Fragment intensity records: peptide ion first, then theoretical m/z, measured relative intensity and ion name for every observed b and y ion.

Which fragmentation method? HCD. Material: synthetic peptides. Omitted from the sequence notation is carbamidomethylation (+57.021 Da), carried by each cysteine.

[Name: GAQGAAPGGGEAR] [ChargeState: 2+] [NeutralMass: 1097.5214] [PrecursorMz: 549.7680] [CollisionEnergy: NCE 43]
Product m/z,intensity,Ion
129.066,0.220,b2
175.119,0.610,y1
246.156,0.180,y2
257.124,0.250,b3
314.146,0.060,b4
322.162,0.090,y7^2
489.242,0.090,y5
546.263,0.300,y6
643.316,1.000,y7
714.353,0.280,y8
785.390,0.130,y9
842.411,0.340,y10
$$$$

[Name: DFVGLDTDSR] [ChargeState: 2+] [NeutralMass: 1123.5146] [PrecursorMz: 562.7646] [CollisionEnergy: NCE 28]
Product m/z,intensity,Ion
262.151,0.100,y2
263.103,0.590,b2
353.672,0.010,y6^2
362.171,0.090,b3
377.178,0.010,y3
419.193,0.070,b4
431.717,0.130,y8^2
478.226,0.080,y4
532.277,0.020,b5
593.253,0.260,y5
706.337,0.140,y6
763.358,1.000,y7
862.427,0.330,y8
$$$$

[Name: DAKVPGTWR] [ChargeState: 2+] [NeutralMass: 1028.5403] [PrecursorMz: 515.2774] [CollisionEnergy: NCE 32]
Product m/z,intensity,Ion
175.119,0.030,y1
187.071,0.020,b2
308.664,0.030,y5^2
315.166,0.090,b3
414.235,0.240,b4
422.245,0.020,y7^2
457.764,0.010,y8^2
519.267,0.020,y4
616.320,1.000,y5
715.389,0.190,y6
843.484,0.020,y7
$$$$

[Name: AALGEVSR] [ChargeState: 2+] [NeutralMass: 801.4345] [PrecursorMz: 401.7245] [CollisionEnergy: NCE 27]
Product m/z,intensity,Ion
143.081,0.220,b2
175.119,0.030,y1
256.166,0.040,b3
262.151,0.050,y2
313.187,0.010,b4
330.687,0.180,y6^2
361.219,0.140,y3
490.262,0.150,y4
547.283,1.000,y5
660.367,0.410,y6
731.405,0.040,y7
$$$$

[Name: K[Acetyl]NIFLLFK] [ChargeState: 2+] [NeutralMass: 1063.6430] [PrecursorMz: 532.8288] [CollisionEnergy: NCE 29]
Product m/z,intensity,Ion
147.113,0.610,y1
285.156,1.000,b2
294.181,0.900,y2
398.240,0.590,b3
407.265,0.480,y3
520.349,0.180,y4
658.392,0.160,b5
667.418,0.950,y5
780.502,0.960,y6
894.545,0.880,y7
$$$$

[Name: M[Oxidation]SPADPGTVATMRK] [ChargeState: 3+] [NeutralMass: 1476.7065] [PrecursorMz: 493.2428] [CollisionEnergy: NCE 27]
Product m/z,intensity,Ion
147.113,0.080,y1
235.075,0.320,b2
268.155,0.020,y4^2
303.673,0.060,y5^2
353.207,0.070,y6^2
403.731,0.020,y7^2
434.254,0.020,y3
480.768,0.610,y9^2
518.192,0.060,b5
535.302,0.170,y4
538.282,0.180,y10^2
573.800,0.120,y11^2
606.339,0.330,y5
622.327,1.000,y12^2
665.843,0.130,y13^2
672.266,0.040,b7
705.408,0.100,y6
773.313,0.060,b8
806.455,0.040,y7
863.477,0.030,y8
960.530,0.270,y9
1075.556,0.040,y10
$$$$

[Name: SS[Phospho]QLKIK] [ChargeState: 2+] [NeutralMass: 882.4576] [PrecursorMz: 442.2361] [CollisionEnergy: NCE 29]
Product m/z,intensity,Ion
147.113,1.000,y1
255.038,0.060,b2
260.197,0.610,y2
315.221,0.080,y5^2
388.292,0.400,y3
501.376,0.610,y4
629.434,0.160,y5
737.359,0.060,b6
$$$$

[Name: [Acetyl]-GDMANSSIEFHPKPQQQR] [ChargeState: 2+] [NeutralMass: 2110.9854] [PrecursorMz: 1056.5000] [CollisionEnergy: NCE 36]
Product m/z,intensity,Ion
175.119,0.110,y1
215.066,0.030,b2
303.178,0.040,y2
346.107,0.520,b3
417.144,0.520,b4
431.236,0.050,y3
531.187,0.090,b5
559.295,0.030,y4
583.315,0.010,y9^2
618.219,0.170,b6
647.836,0.020,y10^2
656.347,0.560,y5
704.378,0.010,y11^2
705.251,0.010,b7
747.894,0.020,y12^2
784.442,0.090,y6
791.410,0.020,y13^2
881.495,1.000,y7
883.950,0.010,y15^2
949.471,0.020,y16^2
1018.554,0.200,y8
1165.623,0.120,y9
1231.505,0.030,b11
1294.665,0.100,y10
1407.749,0.030,y11
1456.653,0.010,b13
1494.781,0.030,y12
1581.813,0.030,y13
$$$$

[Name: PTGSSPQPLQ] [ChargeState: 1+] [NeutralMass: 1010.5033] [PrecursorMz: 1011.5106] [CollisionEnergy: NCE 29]
Product m/z,intensity,Ion
147.076,0.250,y1
199.108,0.090,b2
256.129,0.190,b3
260.160,0.110,y2
343.161,0.160,b4
357.213,0.930,y3
430.193,0.180,b5
527.246,0.140,b6
655.305,0.280,b7
865.441,1.000,b9
$$$$

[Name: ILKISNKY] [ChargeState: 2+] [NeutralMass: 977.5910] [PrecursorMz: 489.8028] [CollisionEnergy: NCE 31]
Product m/z,intensity,Ion
182.081,0.200,y1
227.175,0.210,b2
310.176,0.110,y2
355.270,0.070,b3
376.719,0.480,y6^2
424.219,0.090,y3
433.261,0.250,y7^2
468.354,0.120,b4
511.251,0.400,y4
624.335,0.520,y5
752.430,1.000,y6
797.524,0.050,b7
865.514,0.310,y7
$$$$

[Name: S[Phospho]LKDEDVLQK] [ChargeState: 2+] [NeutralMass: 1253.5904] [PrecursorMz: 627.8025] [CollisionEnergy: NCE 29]
Product m/z,intensity,Ion
147.113,0.430,y1
275.171,0.190,y2
388.255,0.160,y3
487.324,0.210,y4
487.761,0.360,y8^2
544.303,0.210,y9^2
602.351,0.090,y5
731.393,0.130,y6
846.420,1.000,y7
867.350,0.110,b7
974.515,0.180,y8
$$$$

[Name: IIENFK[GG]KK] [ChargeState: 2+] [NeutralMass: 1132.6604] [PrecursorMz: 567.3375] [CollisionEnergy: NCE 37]
Product m/z,intensity,Ion
147.113,0.090,y1
227.175,0.280,b2
275.208,0.120,y2
332.711,0.020,y4^2
356.218,0.030,b3
389.732,0.070,y5^2
454.253,0.160,y6^2
510.795,0.220,y7^2
517.346,0.240,y3
664.414,0.200,y4
778.457,0.390,y5
907.500,1.000,y6
1020.584,0.220,y7
$$$$